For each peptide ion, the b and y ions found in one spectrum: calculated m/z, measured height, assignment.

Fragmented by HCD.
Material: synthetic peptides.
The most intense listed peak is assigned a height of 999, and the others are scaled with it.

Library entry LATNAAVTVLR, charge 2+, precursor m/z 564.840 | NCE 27
	(658.4246, 999) (y6)
	(587.3875, 649) (y5)
	(488.3191, 549) (y4)
	(729.4617, 529) (y7)
	(944.5524, 509) (y9)
	(185.1284, 430) (b2)
	(843.5047, 410) (y8)
	(472.7798, 270) (y9++)
	(471.2562, 160) (b5)
	(286.1761, 150) (b3)
	(1015.5895, 120) (y10)
	(387.2714, 90) (y3)
	(288.2030, 80) (y2)
	(175.1190, 70) (y1)
	(400.2191, 60) (b4)
	(542.2933, 60) (b6)
	(508.2984, 30) (y10++)
	(641.3617, 30) (b7)
	(422.2560, 20) (y8++)

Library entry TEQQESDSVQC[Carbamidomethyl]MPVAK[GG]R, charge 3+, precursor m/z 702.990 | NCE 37
	(684.4152, 999) (y5)
	(975.4863, 260) (y7)
	(175.1190, 170) (y1)
	(815.4556, 150) (y6)
	(488.2939, 130) (y3)
	(1103.5448, 110) (y8)
	(231.0975, 80) (b2)
	(587.3624, 80) (y4)
	(359.1561, 60) (b3)
	(487.2147, 60) (b4)
	(342.7112, 50) (y5++)
	(616.2573, 50) (b5)
	(417.2568, 40) (y2)
	(905.3483, 40) (b8)
	(746.3558, 30) (y12++)

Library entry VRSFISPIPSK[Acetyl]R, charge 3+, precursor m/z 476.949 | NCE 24
	(529.3093, 999) (y4)
	(394.2267, 260) (b7++)
	(690.3933, 260) (b6)
	(265.1583, 250) (y4++)
	(900.5302, 100) (b8)
	(603.3613, 60) (b5)
	(739.4461, 60) (y6)
	(345.7003, 40) (b6++)
	(370.2267, 30) (y6++)
	(432.2565, 30) (y3)
	(490.2773, 20) (b4)
	(642.3933, 20) (y5)
	(450.7687, 10) (b8++)

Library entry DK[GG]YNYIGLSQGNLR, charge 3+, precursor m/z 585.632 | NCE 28
	(844.4636, 999) (y8)
	(674.3580, 699) (y6)
	(798.3417, 500) (b5)
	(459.2674, 360) (y4)
	(587.3260, 290) (y5)
	(968.4472, 270) (b7)
	(635.2784, 110) (b4)
	(911.4258, 100) (b6)
	(337.6826, 90) (y6++)
	(787.4421, 90) (y7)
	(957.5476, 60) (y9)
	(1081.5312, 60) (b8)
	(358.1721, 50) (b2)
	(521.2354, 50) (b3)
	(479.2774, 40) (y9++)
	(175.1190, 30) (y1)
	(394.2247, 30) (y7++)
	(399.6745, 30) (b5++)
	(484.7272, 30) (b7++)
	(294.1666, 20) (y5++)
	(402.2459, 20) (y3)
	(456.2165, 20) (b6++)
	(288.2030, 10) (y2)
	(541.2693, 10) (b8++)

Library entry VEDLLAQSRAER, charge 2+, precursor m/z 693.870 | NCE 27
	(522.3015, 999) (y9++)
	(579.8149, 470) (y10++)
	(175.1190, 320) (y1)
	(1212.6219, 280) (b11)
	(344.1452, 180) (b3)
	(457.2293, 110) (b4)
	(229.1183, 70) (b2)
	(375.1987, 60) (y3)
	(465.7594, 50) (y8++)
	(570.3134, 50) (b5)
	(644.3362, 50) (y11++)
	(817.4275, 50) (y7)
	(409.2174, 20) (y7++)
	(930.5115, 20) (y8)
	(1012.5422, 20) (b9)
	(618.3318, 10) (y5)
	(641.3505, 10) (b6)

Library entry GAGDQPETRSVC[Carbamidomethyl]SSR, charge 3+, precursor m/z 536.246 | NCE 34
	(589.7828, 999) (y10++)
	(739.8362, 470) (y13++)
	(653.8121, 400) (y11++)
	(476.7351, 210) (y8++)
	(129.0659, 110) (b2)
	(711.3255, 90) (y12++)
	(301.1143, 60) (b4)
	(509.2137, 60) (y4)
	(541.2564, 60) (y9++)
	(186.0873, 40) (b3)
	(695.3141, 40) (y6)
	(175.1190, 30) (y1)
	(349.1830, 20) (y3)
	(426.2112, 20) (y7++)
	(608.2820, 20) (y5)
	(255.1105, 10) (y4++)

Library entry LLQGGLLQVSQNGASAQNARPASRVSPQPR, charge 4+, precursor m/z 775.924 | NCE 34
	(727.0407, 999) (y21+++)
	(916.1534, 838) (y27+++)
	(802.7497, 795) (y23+++)
	(840.4444, 687) (y24+++)
	(760.0635, 559) (y22+++)
	(958.8395, 440) (y28+++)
	(227.1754, 183) (b2)
	(897.1462, 183) (y26+++)
	(1090.0574, 172) (y21++)
	(469.2769, 161) (b5)
	(698.0300, 140) (y20+++)
	(355.2340, 107) (b3)
	(1139.5916, 107) (y22++)
	(617.3295, 97) (y18+++)
	(547.8069, 86) (y10++)
	(655.3438, 86) (y19+++)
	(878.1390, 86) (y25+++)
	(925.4906, 75) (y18++)
	(982.5121, 75) (y19++)
	(175.1190, 64) (y1)
	(1203.6208, 64) (y23++)
	(996.5342, 54) (y29+++)
	(1046.5414, 54) (y20++)
	(272.1717, 43) (y2)
	(412.2554, 43) (b4)
	(497.2831, 43) (y4)
	(861.4613, 43) (y16++)
	(582.3610, 32) (b6)
	(695.4450, 32) (b7)
	(1260.1630, 32) (y24++)
	(584.3151, 21) (y5)

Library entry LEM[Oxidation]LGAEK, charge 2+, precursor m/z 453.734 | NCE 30
	(664.3334, 999) (y6)
	(793.3760, 759) (y7)
	(404.2140, 569) (y4)
	(517.2980, 519) (y5)
	(243.1339, 460) (b2)
	(147.1128, 200) (y1)
	(390.1693, 200) (b3)
	(276.1554, 120) (y2)
	(347.1925, 100) (y3)
	(332.6703, 50) (y6++)
	(397.1917, 40) (y7++)
	(560.2748, 20) (b5)
	(503.2534, 10) (b4)
	(631.3120, 10) (b6)

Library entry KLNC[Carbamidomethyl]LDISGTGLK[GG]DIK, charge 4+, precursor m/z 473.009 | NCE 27
	(473.2718, 999) (y8++)
	(744.3709, 739) (b6)
	(516.2599, 709) (b4)
	(260.1969, 490) (y2)
	(516.7878, 460) (y9++)
	(787.4672, 450) (y6)
	(1032.5684, 330) (y9)
	(617.3617, 280) (y4)
	(147.1128, 250) (y1)
	(444.7611, 220) (y7++)
	(630.8433, 210) (y11++)
	(945.5364, 200) (y8)
	(573.3299, 170) (y10++)
	(730.4457, 130) (y5)
	(356.2292, 120) (b3)
	(375.2238, 110) (y3)
	(888.5149, 100) (y7)
	(857.4550, 90) (b7)
	(242.1863, 80) (b2)
	(394.2372, 70) (y6++)
	(372.6891, 40) (b6++)
	(258.6336, 30) (b4++)
	(365.7265, 20) (y5++)

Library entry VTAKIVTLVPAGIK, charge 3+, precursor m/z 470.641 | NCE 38
	(485.3082, 999) (y5)
	(388.2554, 220) (y4)
	(317.2183, 200) (y3)
	(513.3395, 190) (b5)
	(243.1577, 170) (y5++)
	(147.1128, 160) (y1)
	(584.3766, 140) (y6)
	(713.4556, 110) (b7)
	(201.1234, 80) (b2)
	(400.2554, 80) (b4)
	(612.4079, 80) (b6)
	(260.1969, 50) (y2)
	(798.5084, 50) (y8)
	(826.5397, 50) (b8)
	(697.4607, 40) (y7)
	(897.5768, 40) (y9)
	(1010.6608, 20) (y10)

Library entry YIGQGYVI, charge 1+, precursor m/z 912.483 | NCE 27
	(682.3195, 999) (b6)
	(781.3879, 946) (b7)
	(277.1547, 894) (b2)
	(519.2562, 873) (b5)
	(334.1761, 778) (b3)
	(636.3351, 725) (y6)
	(462.2347, 641) (b4)